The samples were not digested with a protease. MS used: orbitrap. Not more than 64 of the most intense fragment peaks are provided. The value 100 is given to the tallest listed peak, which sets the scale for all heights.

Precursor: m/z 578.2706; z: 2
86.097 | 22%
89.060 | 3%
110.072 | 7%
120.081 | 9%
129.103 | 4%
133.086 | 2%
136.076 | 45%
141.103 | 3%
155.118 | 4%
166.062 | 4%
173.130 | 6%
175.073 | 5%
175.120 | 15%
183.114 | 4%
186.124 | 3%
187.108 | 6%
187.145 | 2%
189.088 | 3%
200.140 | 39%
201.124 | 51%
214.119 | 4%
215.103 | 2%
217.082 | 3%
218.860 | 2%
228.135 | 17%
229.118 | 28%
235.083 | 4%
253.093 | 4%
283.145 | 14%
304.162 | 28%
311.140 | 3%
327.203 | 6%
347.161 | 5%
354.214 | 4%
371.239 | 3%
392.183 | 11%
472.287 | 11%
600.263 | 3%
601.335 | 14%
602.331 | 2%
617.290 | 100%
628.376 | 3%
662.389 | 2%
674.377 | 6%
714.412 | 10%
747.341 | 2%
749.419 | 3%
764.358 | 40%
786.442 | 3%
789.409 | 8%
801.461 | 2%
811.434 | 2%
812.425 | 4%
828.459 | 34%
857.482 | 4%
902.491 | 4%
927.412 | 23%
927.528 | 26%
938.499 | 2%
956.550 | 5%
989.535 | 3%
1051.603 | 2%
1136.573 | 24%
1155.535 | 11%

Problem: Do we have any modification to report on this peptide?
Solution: No, none to report.

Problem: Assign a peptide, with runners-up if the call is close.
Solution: DIYFPTDER
Confidence in the match: almost certain, 98%

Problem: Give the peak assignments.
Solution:
175.120	y1
304.162	y2
617.290	y5
764.358	y6
229.118	b2
392.183	b3
600.263	y5-NH3
201.124	a2
1155.535	prec
189.088	internal-TD-CO
217.082	internal-TD
283.145	internal-YF-CO
311.140	internal-YF
86.097	imm(L/I)
120.081	imm(F)
136.076	imm(Y)

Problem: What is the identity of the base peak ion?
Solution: m/z 617.290 is y5: the last 5 residues (PTDER), charge 1+.

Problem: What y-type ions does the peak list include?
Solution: y1, y2, y5 and y6.

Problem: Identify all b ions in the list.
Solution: b2 and b3.

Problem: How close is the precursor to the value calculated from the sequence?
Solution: From the calculated m/z, 578.2695, an error of +1.9 ppm follows.